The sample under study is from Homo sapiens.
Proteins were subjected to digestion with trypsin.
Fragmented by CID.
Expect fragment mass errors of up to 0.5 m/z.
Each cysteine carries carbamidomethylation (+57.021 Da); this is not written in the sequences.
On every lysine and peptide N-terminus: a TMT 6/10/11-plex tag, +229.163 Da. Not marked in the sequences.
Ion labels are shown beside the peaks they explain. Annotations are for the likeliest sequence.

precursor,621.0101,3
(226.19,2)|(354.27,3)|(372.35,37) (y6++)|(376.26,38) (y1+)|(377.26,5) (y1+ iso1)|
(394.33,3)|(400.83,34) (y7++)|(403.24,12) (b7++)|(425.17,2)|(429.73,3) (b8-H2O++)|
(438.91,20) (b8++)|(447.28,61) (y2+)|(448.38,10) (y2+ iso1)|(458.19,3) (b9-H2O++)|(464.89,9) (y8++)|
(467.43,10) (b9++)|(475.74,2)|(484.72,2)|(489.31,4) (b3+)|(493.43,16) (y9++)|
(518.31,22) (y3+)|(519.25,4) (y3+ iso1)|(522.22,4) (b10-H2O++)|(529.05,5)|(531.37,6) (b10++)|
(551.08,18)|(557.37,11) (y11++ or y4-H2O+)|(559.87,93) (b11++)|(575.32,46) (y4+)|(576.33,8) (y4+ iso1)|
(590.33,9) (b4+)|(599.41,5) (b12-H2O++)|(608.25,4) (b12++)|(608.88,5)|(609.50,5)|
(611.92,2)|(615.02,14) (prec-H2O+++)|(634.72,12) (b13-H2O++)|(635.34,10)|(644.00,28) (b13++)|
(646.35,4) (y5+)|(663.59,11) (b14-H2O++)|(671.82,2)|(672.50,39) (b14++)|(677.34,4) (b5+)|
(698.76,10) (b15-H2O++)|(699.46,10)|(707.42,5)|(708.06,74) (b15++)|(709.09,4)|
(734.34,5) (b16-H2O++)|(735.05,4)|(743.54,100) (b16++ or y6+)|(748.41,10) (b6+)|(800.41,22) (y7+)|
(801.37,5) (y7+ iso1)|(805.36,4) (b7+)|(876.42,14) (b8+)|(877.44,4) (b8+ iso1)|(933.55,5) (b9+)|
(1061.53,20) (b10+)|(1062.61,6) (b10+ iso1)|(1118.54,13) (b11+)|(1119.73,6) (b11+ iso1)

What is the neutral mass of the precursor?
Computed: 1860.008 Da. Method: (m/z − 1.00728) × 3.

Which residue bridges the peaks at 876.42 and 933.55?
Observed difference: 57.13. Matching residue: glycine (G). Residue mass: 57.02.

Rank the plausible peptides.
  STATSAGAGQGPAGAAK (0.99)

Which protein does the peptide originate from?
Overexpressed in colon carcinoma 1 protein (OCC1, Q8TAD7), residues 6 to 22.

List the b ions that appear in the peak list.
b3, b4, b5, b6, b7, b8, b9, b10, b11, b12, b13, b14 and b15.

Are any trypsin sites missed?
It has none.

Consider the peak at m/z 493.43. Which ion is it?
The ion observed at m/z 493.43 is y9++. It represents the last 9 residues (GQGPAGAAK), charge 2+.